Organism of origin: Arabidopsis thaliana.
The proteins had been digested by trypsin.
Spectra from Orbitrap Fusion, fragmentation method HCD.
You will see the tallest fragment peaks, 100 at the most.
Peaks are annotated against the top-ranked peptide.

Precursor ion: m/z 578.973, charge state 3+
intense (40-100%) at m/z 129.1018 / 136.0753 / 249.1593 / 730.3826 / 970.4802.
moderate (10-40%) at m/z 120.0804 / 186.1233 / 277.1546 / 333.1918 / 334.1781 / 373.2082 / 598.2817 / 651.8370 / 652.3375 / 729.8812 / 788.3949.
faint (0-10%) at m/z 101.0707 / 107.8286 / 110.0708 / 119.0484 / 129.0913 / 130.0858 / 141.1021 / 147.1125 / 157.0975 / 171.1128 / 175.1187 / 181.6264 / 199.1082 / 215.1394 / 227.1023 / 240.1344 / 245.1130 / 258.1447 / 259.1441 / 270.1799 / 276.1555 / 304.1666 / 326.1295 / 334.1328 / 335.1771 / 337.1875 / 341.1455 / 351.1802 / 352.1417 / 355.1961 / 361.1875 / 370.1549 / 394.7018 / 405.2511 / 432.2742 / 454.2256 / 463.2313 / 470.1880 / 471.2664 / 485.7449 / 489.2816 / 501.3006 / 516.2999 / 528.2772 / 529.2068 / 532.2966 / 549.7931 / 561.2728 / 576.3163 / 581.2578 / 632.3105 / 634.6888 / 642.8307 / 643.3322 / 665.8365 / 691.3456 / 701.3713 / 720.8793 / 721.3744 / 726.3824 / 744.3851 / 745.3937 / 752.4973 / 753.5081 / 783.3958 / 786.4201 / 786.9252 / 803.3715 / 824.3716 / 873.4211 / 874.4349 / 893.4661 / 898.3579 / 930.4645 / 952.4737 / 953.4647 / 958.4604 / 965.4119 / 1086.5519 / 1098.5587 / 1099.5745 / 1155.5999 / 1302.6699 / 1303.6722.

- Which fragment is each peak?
  147.11 y1 +K, 276.16 y2 +E, 373.21 y3 +P, 501.30 y4 +K, 744.39 y6 +NE, 873.42 y7 +E, 970.48 y8 +P, 485.74 y8^2, 549.79 y9^2 +K, 1155.60 y10 +G, 1302.67 y11 +F, 651.84 y11^2, 701.37 y12^2 +V, 729.88 y13^2 +G, 786.42 y14^2 +I, 277.15 b2 +YI, 334.18 b3 +G, 730.38 b13^2, 129.10 y1-H2O, 130.09 y1-NH3, 258.14 y2-H2O, 355.20 y3-H2O, 726.38 y6-H2O, 952.47 y8-H2O, 953.46 y8-NH3, 642.83 y11-H2O^2, 720.88 y13-H2O^2, 259.14 b2-H2O, 721.37 b13-H2O^2, 249.16 a2, 157.10 int GV, 171.11 int IG, 186.12 int GK, 199.11 int PE-CO, 227.10 int PE, 270.18 int IGV, 304.17 int GVF, 333.19 int FGK, 341.15 int PEN, 361.19 int GVFG, 470.19 int PENE, 598.28 int PENEK, 120.08 immonium F, 136.08 immonium Y, 643.33 y11-H2O^2 isotope, 652.34 y11^2 isotope, 786.93 y14^2 isotope

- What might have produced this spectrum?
  YIGVFGKPENEKPEK
Certainty: 0.99
Lower-ranked matches: nothing close

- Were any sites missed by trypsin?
  There are none.

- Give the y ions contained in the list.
  y1, y2, y3, y4, y6, y7, y8, y9, y10, y11, y12, y13 and y14.

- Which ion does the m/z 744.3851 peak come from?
  At m/z 744.3851 the ion is y6, which denotes the last 6 residues (NEKPEK), charge 1+.

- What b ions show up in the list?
  b2, b3 and b13.